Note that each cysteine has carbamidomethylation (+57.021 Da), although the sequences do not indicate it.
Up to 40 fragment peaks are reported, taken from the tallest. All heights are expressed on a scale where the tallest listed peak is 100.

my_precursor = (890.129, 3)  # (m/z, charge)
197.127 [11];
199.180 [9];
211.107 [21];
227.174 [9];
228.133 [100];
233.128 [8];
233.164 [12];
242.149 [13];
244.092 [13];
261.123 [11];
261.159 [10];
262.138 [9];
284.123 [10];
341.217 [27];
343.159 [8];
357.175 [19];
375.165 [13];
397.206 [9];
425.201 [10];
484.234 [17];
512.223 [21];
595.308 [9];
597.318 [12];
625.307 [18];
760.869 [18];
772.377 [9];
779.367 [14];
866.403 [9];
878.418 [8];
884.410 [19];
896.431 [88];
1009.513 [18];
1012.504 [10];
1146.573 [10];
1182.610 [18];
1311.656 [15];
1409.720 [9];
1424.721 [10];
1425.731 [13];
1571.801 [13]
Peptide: VQILQDVDSVFIEGLKSW(+15.99)GLYDK - favoured, 75%; else anything else - outside chance, 25%
Measured neutral mass: 2667.365 Da
Peak assignments: y2 at 262.138 | y3 at 425.201 | y5 at 595.308 | y7 at 884.410 | y8 at 1012.504 | y10 at 1182.610 | y11 at 1311.656 | y13 at 1571.801 | b2 at 228.133 | b3 at 341.217 | y6-H2O at 779.367 | y7-H2O at 866.403 | b2-NH3 at 211.107 | IL-CO internal at 199.180 | IL internal at 227.174 | FI-CO internal at 233.164 | QI internal at 242.149 | QD internal at 244.092 | FI internal at 261.159 | QDV internal at 343.159 | LQD internal at 357.175

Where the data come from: The sample originates from Flavobacterium johnsoniae UW101. The sample: strain: UW101; material: soluble fraction; extract: SDS-PAGE gel bands, trypsin digest. Enzyme: trypsin. Spectrometer: Orbitrap Fusion Lumos.